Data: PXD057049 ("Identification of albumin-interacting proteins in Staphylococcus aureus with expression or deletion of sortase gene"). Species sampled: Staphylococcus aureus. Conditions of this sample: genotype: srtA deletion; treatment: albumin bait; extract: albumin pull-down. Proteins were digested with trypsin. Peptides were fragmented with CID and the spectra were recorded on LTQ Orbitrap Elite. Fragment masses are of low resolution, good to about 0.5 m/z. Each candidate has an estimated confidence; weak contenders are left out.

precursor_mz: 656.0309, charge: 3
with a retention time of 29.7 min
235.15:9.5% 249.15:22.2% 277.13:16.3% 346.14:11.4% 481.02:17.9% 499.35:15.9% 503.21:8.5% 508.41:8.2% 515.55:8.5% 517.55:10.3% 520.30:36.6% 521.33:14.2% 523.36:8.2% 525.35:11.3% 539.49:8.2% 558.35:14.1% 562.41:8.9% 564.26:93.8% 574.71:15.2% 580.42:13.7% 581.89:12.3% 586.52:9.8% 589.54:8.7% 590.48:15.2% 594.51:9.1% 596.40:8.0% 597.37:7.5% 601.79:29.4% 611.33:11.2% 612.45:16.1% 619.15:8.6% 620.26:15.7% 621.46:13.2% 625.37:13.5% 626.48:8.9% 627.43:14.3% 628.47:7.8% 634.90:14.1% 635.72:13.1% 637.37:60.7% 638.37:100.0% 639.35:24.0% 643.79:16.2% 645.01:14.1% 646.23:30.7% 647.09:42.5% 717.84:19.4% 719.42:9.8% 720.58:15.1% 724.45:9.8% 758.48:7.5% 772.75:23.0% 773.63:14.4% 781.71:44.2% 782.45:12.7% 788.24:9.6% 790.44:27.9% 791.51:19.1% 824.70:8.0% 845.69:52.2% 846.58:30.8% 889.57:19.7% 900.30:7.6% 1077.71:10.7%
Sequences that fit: {"YLKQFQIGVVAETGKER": "99%"}
Formula: C89H144N24O26
Theoretical neutral mass: 1965.0684 Da
Mass error: +1.3 ppm
Explained intensity: 30%
Bonds covered: 9 of 16
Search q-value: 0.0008
Order taken from the database: Y1-L2, Q6-I7, G8-V9, T13-R17
Assignments:
  564.26 y15(3+)
  845.69 y15(2+)
  781.71 y14(2+)
  790.44 y7
  249.15 a2
  889.57 y8
  717.84 y13(2+)
  277.13 b2
  643.79 y12(2+)
  590.48 y5
  1077.71 b9
  719.42 y6
  539.49 b9(2+)
  523.36 y10(2+)